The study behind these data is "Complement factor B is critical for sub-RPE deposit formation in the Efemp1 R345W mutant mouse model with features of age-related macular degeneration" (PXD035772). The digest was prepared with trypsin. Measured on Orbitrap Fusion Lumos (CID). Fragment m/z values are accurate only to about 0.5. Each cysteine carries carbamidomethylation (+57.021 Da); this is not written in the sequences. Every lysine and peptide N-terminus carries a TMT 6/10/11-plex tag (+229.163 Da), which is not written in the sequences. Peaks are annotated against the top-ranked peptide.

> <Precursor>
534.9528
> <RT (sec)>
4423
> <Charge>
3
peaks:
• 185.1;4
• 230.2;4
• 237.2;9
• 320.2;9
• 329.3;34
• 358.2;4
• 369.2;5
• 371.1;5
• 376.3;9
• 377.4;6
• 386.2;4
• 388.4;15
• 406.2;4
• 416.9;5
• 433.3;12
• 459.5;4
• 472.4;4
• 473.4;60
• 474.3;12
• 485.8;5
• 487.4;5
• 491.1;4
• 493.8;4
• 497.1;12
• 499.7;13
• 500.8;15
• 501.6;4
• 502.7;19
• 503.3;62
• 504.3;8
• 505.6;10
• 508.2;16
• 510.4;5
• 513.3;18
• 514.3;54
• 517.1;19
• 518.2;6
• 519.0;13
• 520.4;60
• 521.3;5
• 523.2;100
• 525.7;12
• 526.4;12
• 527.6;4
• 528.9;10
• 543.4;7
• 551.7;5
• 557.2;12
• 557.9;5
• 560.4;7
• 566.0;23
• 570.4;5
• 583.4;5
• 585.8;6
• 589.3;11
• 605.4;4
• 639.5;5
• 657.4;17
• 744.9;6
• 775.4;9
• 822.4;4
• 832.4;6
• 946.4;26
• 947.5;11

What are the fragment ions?
237.2 (y2^2+); 329.3 (y4^2+); 376.3 (y1); 386.2 (y5^2+); 388.4 (b4^2+); 416.9 (b5^2+); 473.4 (y2); 474.3 (y2 isotope); 508.2 (y7^2+); 513.3 (b7-H2O^2+); 528.9 (precursor-H2O^3+); 560.4 (y3); 566.0 (b8^2+); 589.3 (b3); 657.4 (y4); 775.4 (b4); 832.4 (b5); 946.4 (b6); 947.5 (b6 isotope)

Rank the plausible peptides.
CQAWGNPSPK
Match probability: 99%
Competing matches: none in contention

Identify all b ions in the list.
b3, b4, b5, b6 and b8.

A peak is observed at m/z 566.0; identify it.
Peak at m/z 566.0, assigned b8^2+: the first 8 residues (CQAWGNPS), charge 2+.

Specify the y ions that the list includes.
y1, y2, y3, y4, y5 and y7.